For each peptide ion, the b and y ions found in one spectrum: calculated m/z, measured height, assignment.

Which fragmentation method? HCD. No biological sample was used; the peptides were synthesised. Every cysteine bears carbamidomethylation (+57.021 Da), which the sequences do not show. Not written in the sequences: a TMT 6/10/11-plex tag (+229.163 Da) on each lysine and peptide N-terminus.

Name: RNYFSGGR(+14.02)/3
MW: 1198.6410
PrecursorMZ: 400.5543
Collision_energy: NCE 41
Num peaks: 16
189.13 56 y_1+
193.64 28 b_1++
246.16 6 y_2+
250.66 15 b_2++
269.14 4 y_5++
303.18 34 y_3+
332.19 4 b_3++
386.27 7 b_1+
390.21 100 y_4+
449.24 4 b_5++
477.75 4 b_6++
500.31 2 b_2+
506.26 3 b_7++
537.28 34 y_5+
700.34 11 y_6+
814.38 9 y_7+

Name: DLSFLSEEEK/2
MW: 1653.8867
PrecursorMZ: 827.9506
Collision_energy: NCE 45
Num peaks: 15
345.20 100 b_1+
376.28 41 y_1+
458.28 29 b_2+
505.32 16 y_2+
545.31 54 b_3+
634.36 12 y_3+
692.38 31 b_4+
763.40 5 y_4+
805.47 14 b_5+
850.44 13 y_5+
892.50 5 b_6+
963.52 6 y_6+
1021.54 4 b_7+
1110.59 3 y_7+
1310.70 3 y_9+

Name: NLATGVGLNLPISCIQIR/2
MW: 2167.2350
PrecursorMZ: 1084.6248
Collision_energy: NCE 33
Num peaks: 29
175.12 38 y_1+
288.20 7 y_2+
344.21 77 b_1+
416.26 14 y_3+
457.30 91 b_2+
528.33 100 b_3+
529.35 18 y_4+
629.38 62 b_4+
686.40 54 b_5+
689.38 9 y_5+
776.41 22 y_6+
785.47 76 b_6+
842.49 33 b_7+
889.49 4 y_7+
955.58 28 b_8+
986.55 89 y_8+
1069.62 44 b_9+
1099.63 22 y_9+
1182.70 47 b_10+
1213.67 26 y_10+
1326.76 9 y_11+
1383.78 50 y_12+
1392.84 6 b_12+
1479.87 2 b_13+
1482.85 6 y_13+
1539.87 21 y_14+
1640.92 20 y_15+
1711.95 13 y_16+
1825.04 5 y_17+

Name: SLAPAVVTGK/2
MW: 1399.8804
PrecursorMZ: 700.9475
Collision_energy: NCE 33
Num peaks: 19
317.20 28 b_1+
376.28 9 y_1+
430.29 53 b_2+
433.30 20 y_2+
450.79 2 y_7++
486.31 1 y_8++
501.32 100 b_3+
534.34 29 y_3+
598.38 2 b_4+
633.41 21 y_4+
669.41 12 b_5+
732.48 9 y_5+
768.48 14 b_6+
803.52 4 y_6+
867.55 8 b_7+
900.57 59 y_7+
968.60 3 b_8+
971.61 13 y_8+
1084.69 6 y_9+

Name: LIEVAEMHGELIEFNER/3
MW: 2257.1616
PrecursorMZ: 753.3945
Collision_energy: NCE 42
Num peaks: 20
175.12 51 y_1+
304.16 7 y_2+
343.25 48 b_1+
418.20 5 y_3+
456.34 38 b_2+
565.27 28 y_4+
576.82 5 b_8++
585.38 100 b_3+
605.33 16 b_9++
669.85 16 b_10++
684.45 75 b_4+
694.32 15 y_5+
755.49 74 b_5+
807.40 25 y_6+
884.53 97 b_6+
920.48 23 y_7+
1015.57 21 b_7+
1049.53 14 y_8+
1106.55 55 y_9+
1243.61 9 y_10+

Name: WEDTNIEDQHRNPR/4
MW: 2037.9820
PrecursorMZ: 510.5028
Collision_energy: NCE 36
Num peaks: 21
175.12 9 y_1+
271.66 2 y_4++
272.17 13 y_2+
340.19 7 y_5++
386.21 9 y_3+
388.87 1 y_9+++
404.22 67 y_6++
416.25 26 b_1+
461.73 58 y_7++
526.26 100 y_8++
542.32 1 y_4+
545.29 46 b_2+
582.80 58 y_9++
622.30 3 b_13+++
639.82 39 y_10++
660.32 81 b_3+
679.37 1 y_5+
690.34 6 y_11++
747.86 2 y_12++
761.37 20 b_4+
875.41 30 b_5+